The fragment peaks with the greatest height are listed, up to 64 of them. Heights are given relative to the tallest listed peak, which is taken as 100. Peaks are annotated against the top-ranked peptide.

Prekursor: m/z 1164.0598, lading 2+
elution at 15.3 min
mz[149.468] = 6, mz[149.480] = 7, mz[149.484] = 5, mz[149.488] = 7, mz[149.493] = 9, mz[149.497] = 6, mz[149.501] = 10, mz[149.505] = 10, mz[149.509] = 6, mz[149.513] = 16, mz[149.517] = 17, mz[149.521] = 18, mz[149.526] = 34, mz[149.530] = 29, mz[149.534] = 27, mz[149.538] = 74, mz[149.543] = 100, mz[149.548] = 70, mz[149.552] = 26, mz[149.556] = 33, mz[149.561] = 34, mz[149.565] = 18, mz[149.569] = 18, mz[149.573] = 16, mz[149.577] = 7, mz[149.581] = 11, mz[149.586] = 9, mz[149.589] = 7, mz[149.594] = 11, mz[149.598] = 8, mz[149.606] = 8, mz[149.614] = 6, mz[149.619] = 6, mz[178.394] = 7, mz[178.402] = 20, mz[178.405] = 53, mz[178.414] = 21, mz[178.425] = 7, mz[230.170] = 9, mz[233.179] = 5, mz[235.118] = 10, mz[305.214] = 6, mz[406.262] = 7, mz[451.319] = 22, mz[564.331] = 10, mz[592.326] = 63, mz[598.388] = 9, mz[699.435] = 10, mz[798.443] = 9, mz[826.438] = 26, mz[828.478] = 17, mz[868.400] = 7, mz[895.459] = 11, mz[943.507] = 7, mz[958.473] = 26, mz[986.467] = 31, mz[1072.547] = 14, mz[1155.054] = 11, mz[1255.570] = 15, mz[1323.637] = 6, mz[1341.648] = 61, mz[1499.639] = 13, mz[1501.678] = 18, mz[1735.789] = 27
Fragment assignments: {"cleaved tag": 305.214, "b1": 406.262, "y1": 451.319, "a3": 564.331, "b3": 592.326, "y2": 598.388, "y3": 699.435, "a5": 798.443, "b5": 826.438, "y4": 828.478, "y12 2+": 868.400, "y5": 943.507, "a6": 958.473, "b6": 986.467, "y6": 1072.547, "prec-H2O 2+": 1155.054, "b9": 1255.570, "y9-H2O": 1323.637, "y9": 1341.648, "b11": 1499.639, "y10": 1501.678, "y12": 1735.789}
Call: [TMTpro]-TGEPHC[Carbamidomethyl]PGDEDETFK[TMTpro]
Confidence: very high, 99%
Mods: a TMTpro tag on the N-terminus, carbamidomethylation on C6 and a TMTpro tag on K15
Matched intensity: 34%
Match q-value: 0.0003
Species: Homo sapiens
Precursor neutral mass: 2326.105 Da

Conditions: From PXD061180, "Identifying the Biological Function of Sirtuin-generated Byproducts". The sample under study is from Homo sapiens. HCT116 NP-40 lysates treated 30 min with 1 mM metabolite or water, heated 48-58 °C, soluble fraction pooled, SP3 trypsin/LysC digestion, TMTpro labelling, basic RP fractionation (12 fractions), nanoLC-MS/MS on Orbitrap Fusion Lumos, HCD MS2. Conditions of this sample: strain: HCT116; material: cell lysate; extract: soluble fraction after 48-58 °C heat gradient; multiplexed treatments: water control, O-acetyl-ADP-ribose, ADP-ribose, nicotinamide, NAD, AMP (1 mM each). The digest was prepared with trypsin. Instrument: Orbitrap Fusion Lumos, HCD.